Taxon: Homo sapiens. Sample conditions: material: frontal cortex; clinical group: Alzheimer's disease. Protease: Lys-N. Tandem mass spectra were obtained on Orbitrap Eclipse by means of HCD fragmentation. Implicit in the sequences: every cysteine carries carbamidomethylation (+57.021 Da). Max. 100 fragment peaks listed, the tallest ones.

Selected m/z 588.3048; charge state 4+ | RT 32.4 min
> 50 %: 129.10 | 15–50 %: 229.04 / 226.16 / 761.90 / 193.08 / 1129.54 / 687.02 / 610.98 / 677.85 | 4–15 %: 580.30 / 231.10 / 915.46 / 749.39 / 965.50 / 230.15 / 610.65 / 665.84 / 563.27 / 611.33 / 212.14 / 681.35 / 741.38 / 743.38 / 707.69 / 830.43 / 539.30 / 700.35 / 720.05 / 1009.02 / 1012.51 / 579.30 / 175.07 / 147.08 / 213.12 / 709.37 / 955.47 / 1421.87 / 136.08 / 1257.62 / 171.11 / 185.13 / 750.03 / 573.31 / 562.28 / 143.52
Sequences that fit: {"KTPDGNKSPAPKPSDLRPGDVSS": "90%"}
Mods: none | Molecular formula: C99H164N30O36 | Monoisotopic mass: 2349.1925 Da | Precursor error: -1.0 ppm | Matched intensity: 33% | Bonds covered: 9 of 22 | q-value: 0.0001 | Protein's organism: Homo sapiens
Marked peaks: y_2-H2O 175.07; y_2 193.08; b_2-H2O 212.14; b_2-NH3 213.12; b_2 230.15; b_12++ 611.33; y_13++ 677.85; b_20+++ 687.02; y_21+++ 707.69; b_21+++ 720.05; b_7 741.38; y_15++ 761.90; y_8 830.43; y_20++ 1012.51; y_11 1129.54